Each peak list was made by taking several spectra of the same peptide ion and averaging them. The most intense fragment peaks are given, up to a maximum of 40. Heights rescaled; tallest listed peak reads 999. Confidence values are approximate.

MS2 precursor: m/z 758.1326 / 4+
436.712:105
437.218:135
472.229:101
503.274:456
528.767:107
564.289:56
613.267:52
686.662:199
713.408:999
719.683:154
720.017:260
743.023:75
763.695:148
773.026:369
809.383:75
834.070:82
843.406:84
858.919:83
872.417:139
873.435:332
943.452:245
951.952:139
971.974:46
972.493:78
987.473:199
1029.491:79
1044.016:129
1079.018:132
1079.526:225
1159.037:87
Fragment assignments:
436.712,b_8++
437.218,y_8++
472.229,b_9++
503.274,y_5
528.767,b_10++
564.289,b_11++
613.267,b_6-H2O
686.662,b_19+++
713.408,y_7
719.683,b_20+++
720.017,y_20+++
773.026,b_21+++
809.383,y_15++
858.919,y_16++
872.417,b_8
873.435,y_8
943.452,b_9
951.952,y_17++
971.974,b_18++
972.493,y_9
987.473,y_18++
1029.491,b_19++
1044.016,y_19++
1079.018,b_20++
1079.526,y_20++
1159.037,b_21++
Matches:
  KGC[Carbamidomethyl]TPSQLALAWVHHQGADVC[Carbamidomethyl]PIPGTTK, probability 90%
Modifications: carbamidomethylation on C3 and carbamidomethylation on C21; Chemical formula: C132H209N39O39S2; Bond coverage: 11 of 27; Residues whose order the peaks leave open: K1-L8, H14-A18, P22-I23, P24-K28

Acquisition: Sample: Zea mays. The data were collected using CID fragmentation.